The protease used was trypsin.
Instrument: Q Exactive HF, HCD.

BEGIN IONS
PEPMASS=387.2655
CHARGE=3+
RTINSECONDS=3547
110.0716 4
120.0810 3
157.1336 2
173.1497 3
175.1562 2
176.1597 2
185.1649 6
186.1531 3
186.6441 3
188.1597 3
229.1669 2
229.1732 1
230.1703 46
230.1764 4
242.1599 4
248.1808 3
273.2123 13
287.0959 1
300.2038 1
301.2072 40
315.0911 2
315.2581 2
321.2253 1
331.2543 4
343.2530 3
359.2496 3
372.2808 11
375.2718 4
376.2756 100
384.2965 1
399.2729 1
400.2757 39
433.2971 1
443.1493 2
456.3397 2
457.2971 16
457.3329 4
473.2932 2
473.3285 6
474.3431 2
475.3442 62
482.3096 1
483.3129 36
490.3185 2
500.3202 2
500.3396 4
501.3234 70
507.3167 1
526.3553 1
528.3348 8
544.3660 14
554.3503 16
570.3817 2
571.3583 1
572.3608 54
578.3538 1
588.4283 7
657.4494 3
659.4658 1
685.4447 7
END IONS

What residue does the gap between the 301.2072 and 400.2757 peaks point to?
The spacing of 99.0685 matches valine (V), whose residue mass is 99.0684.

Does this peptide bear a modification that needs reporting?
Affirmative: a TMT 6/10/11-plex tag on the N-terminus and a TMT 6/10/11-plex tag on K7.

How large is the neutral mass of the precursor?
1158.775 Da, i.e. (m/z − 1.00728) × 3.

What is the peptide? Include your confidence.
[+229.1629]-AVTALVK[+229.1629]
Conf.: secure

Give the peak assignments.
{"376.2756": "y1+", "475.3442": "y2+", "588.4283": "y3+", "659.4658": "y4+", "301.2072": "b1+", "400.2757": "b2+", "501.3234": "b3+", "572.3608": "b4+", "685.4447": "b5+", "359.2496": "y1-NH3+", "457.3329": "y2-H2O+", "483.3129": "b3-H2O+", "554.3503": "b4-H2O+", "273.2123": "a1+", "372.2808": "a2+", "473.3285": "a3+", "544.3660": "a4+", "657.4494": "a5+", "230.1703": "intact tag"}